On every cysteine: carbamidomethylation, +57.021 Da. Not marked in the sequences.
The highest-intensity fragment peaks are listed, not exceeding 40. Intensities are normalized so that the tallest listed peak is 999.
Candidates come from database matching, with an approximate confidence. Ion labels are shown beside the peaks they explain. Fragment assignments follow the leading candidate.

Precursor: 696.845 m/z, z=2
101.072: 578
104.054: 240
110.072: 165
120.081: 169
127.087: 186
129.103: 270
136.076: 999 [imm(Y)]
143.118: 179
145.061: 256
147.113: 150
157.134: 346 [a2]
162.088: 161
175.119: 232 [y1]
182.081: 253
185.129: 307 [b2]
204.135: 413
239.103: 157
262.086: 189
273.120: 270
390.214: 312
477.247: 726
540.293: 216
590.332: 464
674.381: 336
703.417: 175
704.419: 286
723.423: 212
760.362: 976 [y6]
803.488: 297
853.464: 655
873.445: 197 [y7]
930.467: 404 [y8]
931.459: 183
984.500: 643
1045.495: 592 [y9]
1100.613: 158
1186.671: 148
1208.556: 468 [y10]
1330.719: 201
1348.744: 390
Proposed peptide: LAYDGISYATYR - near certain, 99%
Formula: C64H93N15O20 | Backbone bonds with an ion: 6 of 11 | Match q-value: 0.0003 | Organism: Enterobacter cloacae | Measured neutral mass: 1391.675 Da

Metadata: Species: Enterobacter cloacae. Sample conditions: strain: ATCC 23355; material: cell lysate; extract: streptavidin enrichment of click-labelled proteins. Enzyme: trypsin. Instrument: Q Exactive Plus. Fragment m/z values are singly charged equivalents where a charge could be assigned, and as recorded otherwise.